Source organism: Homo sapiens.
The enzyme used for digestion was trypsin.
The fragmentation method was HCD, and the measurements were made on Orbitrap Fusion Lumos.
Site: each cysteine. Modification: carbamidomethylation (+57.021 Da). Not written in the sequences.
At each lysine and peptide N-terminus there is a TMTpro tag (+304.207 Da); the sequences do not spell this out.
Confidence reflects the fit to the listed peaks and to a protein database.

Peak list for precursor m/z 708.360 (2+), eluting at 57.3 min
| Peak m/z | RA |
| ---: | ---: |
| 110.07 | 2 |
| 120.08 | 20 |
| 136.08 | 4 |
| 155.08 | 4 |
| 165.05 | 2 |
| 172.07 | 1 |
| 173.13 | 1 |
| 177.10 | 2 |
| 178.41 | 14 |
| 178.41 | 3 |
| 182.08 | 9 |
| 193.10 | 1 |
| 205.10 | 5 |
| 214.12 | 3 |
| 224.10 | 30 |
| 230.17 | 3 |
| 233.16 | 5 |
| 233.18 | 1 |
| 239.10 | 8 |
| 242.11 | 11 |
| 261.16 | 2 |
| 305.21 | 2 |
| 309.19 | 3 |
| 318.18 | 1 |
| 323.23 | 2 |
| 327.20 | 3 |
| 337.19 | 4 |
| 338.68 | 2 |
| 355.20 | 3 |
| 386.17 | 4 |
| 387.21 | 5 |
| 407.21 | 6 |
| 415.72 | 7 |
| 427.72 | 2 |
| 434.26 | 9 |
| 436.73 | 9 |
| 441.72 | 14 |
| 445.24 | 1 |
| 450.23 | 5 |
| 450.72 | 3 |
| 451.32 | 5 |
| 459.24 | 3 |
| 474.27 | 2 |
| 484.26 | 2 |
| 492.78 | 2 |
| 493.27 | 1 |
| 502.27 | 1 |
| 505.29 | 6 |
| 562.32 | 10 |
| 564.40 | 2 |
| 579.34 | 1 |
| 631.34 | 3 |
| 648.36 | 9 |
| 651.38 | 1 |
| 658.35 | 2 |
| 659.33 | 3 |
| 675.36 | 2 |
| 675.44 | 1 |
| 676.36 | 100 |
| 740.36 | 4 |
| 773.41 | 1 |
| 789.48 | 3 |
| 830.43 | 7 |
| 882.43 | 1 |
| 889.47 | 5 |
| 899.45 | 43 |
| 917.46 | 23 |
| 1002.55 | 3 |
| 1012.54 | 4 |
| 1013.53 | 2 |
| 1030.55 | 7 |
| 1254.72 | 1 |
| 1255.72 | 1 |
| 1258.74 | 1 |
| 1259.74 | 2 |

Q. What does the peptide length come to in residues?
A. Length: 11 residues.

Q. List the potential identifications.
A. EAGNPGSLFGY
Assignment confidence: high

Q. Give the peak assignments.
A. 182.08 is y1 +Y, 239.10 is y2 +G, 386.17 is y3 +F, 740.36 is y7, 434.26 is b1 +E, 505.29 is b2 +A, 562.32 is b3 +G, 676.36 is b4 +N, 773.41 is b5 +P, 830.43 is b6 +G, 917.46 is b7 +S, 1030.55 is b8 +L, 658.35 is b4-H2O, 659.33 is b4-NH3, 899.45 is b7-H2O, 1012.54 is b8-H2O, 1013.53 is b8-NH3, 648.36 is a4, 889.47 is a7, 1002.55 is a8, 155.08 is int PG, 172.07 is int GN, 177.10 is int FG-CO, 205.10 is int FG, 224.10 is int PGS-H2O, 233.16 is int LF-CO, 242.11 is int PGS, 261.16 is int LF, 318.18 is int LFG, 355.20 is int PGSL, 502.27 is int PGSLF, 120.08 is imm(F), 136.08 is imm(Y), 305.21 is intact tag

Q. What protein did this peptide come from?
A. Integrin alpha-3 (ITGA3, P26006), residues 44 to 54.

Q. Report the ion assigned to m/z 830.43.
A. That peak, m/z 830.43, is b6: the first 6 residues (EAGNPG), charge 1+.

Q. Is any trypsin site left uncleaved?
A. It has none.